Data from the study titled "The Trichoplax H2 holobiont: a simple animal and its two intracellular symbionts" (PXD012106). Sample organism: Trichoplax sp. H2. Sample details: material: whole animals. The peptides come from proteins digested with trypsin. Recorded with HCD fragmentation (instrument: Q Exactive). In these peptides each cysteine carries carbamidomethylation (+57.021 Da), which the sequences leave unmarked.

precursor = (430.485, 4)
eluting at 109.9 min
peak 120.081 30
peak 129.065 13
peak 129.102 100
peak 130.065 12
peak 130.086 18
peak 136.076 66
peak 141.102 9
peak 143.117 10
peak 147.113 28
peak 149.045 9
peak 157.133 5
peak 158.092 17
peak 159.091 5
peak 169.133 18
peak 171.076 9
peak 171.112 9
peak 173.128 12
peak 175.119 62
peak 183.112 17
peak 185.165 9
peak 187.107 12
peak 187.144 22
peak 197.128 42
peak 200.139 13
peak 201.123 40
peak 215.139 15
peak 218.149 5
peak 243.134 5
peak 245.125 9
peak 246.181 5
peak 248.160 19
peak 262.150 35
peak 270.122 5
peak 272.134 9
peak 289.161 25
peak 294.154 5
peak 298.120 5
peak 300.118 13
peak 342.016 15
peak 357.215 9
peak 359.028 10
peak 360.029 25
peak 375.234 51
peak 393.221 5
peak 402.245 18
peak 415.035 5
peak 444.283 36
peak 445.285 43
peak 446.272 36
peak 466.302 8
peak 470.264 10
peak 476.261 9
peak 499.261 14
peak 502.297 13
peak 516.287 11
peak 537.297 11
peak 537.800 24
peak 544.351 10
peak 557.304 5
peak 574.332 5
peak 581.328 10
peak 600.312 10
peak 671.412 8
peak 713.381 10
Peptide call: KLDIERPSYTNLNR [probable]
Mods: none | Elemental formula: C74H123N23O24 | Explained intensity: 23% | Bond coverage: 6 of 13 | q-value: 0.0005 | Neutral mass: 1717.911 Da | Stretches of unproven order: K1-D3, I4-S8, Y9-T10
Identified fragments:
immonium Y: 136.08
y1-NH3: 158.09
y1: 175.12
y2-NH3: 272.13
y2: 289.16
b3: 357.22
y3: 402.25
b8 2+: 470.26
y4-NH3: 499.26
y4: 516.29
b5-H2O: 581.33
y5-NH3: 600.31